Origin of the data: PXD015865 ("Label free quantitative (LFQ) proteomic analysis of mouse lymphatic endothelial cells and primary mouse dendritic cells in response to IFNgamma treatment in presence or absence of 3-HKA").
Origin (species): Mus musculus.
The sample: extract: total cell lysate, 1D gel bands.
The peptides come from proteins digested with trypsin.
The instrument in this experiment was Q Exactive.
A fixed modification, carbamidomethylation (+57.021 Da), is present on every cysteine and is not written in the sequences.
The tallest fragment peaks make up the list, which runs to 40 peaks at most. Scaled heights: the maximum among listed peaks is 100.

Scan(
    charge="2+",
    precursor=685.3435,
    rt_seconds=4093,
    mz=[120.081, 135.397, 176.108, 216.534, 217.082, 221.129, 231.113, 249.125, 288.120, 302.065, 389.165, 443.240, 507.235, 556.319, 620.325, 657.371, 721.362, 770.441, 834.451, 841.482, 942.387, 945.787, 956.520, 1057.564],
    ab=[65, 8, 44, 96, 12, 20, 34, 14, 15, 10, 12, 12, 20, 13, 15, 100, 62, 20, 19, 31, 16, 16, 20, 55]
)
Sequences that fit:
#1 FTTDAITLAM(ox)NR - highly likely, 90%
Modified residues: oxidation on M10 | Monoisotopic mass: 1368.6708 Da | Intensity explained: 64% | Source protein: Proteasome subunit beta (Psmb9, A0A0R4J256) | Order not fixed by the main ion series: F1-T2, T3-A5, A9-R12
Peak labels: 120.081 -> immonium F, 221.129 -> a2, 231.113 -> b2-18, 249.125 -> b2, 288.120 -> int TDA, 389.165 -> int TTDA, 507.235 -> y4, 556.319 -> y5-64, 620.325 -> y5, 657.371 -> y6-64, 721.362 -> y6, 834.451 -> y7, 956.520 -> y9-64, 1057.564 -> y10-64